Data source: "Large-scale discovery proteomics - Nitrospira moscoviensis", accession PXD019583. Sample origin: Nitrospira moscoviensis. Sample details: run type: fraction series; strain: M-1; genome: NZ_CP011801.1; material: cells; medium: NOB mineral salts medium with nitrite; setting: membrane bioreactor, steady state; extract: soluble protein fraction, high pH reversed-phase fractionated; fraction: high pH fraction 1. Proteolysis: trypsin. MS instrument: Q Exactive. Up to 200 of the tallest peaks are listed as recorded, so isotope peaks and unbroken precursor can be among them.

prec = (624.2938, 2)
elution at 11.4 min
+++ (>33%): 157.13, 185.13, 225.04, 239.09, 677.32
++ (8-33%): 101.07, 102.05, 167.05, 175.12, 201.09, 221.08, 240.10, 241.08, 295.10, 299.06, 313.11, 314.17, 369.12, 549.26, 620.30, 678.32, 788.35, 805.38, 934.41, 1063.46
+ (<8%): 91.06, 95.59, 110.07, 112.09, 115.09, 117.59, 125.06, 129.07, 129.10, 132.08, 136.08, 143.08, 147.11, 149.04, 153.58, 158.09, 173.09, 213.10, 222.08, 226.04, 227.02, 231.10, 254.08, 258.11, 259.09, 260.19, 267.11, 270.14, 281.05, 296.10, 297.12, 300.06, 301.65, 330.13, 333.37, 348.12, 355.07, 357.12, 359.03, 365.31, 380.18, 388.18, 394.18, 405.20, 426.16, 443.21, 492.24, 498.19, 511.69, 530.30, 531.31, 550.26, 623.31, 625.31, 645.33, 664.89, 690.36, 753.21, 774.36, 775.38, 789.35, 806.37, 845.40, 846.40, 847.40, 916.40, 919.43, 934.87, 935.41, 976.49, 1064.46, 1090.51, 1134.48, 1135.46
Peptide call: LAEEQGAGSTER, probability 99%
Elemental formula: C49H82N16O22
Mass error: -4.7 ppm
Source protein: Probable DNA ligase (lig, A0A0K2GHU0)
Species: Nitrospira moscoviensis
Stretches of unproven order: L1-A2, T10-E11
Labelled peaks: 185.13: b2, 677.32: y7, 157.13: a2, 549.26: y5, 805.38: y8, 175.12: y1, 678.32: y7+i, 934.41: y9, 788.35: y8-NH3, 1063.46: y10, 620.30: y6, 102.05: imm. E, 314.17: b3, 101.07: imm. Q, 1064.46: y10+i, 492.24: y4, 550.26: y5+i, 789.35: y8-NH3+i, 405.20: y3, 330.13: int AEE, 394.18: y8-H2O²⁺, 916.40: y9-H2O, 443.21: b4, 388.18: y3-NH3, 158.09: y1-NH3, 112.09: imm. R-NH3, 301.65: y6-H2O²⁺